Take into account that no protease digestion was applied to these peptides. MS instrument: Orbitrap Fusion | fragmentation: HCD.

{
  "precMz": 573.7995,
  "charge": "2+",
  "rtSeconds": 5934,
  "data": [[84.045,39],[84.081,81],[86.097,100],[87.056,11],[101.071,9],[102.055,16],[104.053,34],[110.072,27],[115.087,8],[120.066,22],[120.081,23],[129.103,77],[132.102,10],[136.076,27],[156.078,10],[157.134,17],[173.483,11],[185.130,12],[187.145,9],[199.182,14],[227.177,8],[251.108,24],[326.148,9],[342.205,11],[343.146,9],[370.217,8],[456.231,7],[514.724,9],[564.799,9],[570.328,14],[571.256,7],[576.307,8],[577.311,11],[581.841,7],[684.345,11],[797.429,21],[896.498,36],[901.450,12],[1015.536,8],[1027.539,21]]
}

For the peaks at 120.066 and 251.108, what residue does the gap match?
Peak-to-peak difference 131.042; matches methionine (M), residue mass 131.040.

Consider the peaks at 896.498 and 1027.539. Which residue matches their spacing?
A difference of 131.041 is observed; it matches methionine (M), residue mass 131.040.

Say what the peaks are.
imm(L/I) = 86.097, y1-18 = 102.055, imm(M) = 104.053, y1 = 120.066, a2 = 199.182, b2 = 227.177, y2 = 251.108, b3 = 342.205, internal-PMGG = 343.146, internal-PMGGI = 456.231, precursor-18(2+) = 564.799, y6 = 577.311, b7 = 684.345, b8 = 797.429, b9 = 896.498, b10 = 1027.539

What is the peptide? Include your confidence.
LLDPMGGIVMT - 99%

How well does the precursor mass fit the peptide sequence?
The calculated m/z is 573.7985, so the error is +1.7 ppm.